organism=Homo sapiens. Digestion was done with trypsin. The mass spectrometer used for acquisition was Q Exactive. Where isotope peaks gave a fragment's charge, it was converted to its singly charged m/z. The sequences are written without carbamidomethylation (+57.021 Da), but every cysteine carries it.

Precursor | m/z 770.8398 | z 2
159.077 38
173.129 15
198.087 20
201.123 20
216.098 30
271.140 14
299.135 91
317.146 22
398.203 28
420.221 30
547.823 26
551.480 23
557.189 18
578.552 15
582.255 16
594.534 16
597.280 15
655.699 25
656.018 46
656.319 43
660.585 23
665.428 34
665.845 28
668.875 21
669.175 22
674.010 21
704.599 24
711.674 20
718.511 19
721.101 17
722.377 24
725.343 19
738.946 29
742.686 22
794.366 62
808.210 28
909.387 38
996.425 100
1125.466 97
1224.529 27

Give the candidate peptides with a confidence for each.
TGGTVESDGSTESTGR (very high, 99%)

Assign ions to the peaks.
159.077: b(2)
173.129: int(TV-28)
198.087: b(3)-18
201.123: int(TV)
216.098: b(3)
299.135: b(4)-18
317.146: b(4)
398.203: b(5)-18
420.221: y(4)
794.366: y(8)
909.387: y(9)
996.425: y(10)
1125.466: y(11)
1224.529: y(12)

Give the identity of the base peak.
The signal at m/z 996.425 corresponds to y(10), namely the last 10 residues (SDGSTESTGR), charge 1+.

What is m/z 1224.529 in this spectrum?
m/z 1224.529 is labelled y(12), which refers to the last 12 residues (VESDGSTESTGR), charge 1+.

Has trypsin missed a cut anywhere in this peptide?
Missed sites: 0.

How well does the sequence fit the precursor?
Since the calculated m/z is 770.8397, the error works out to +0.1 ppm.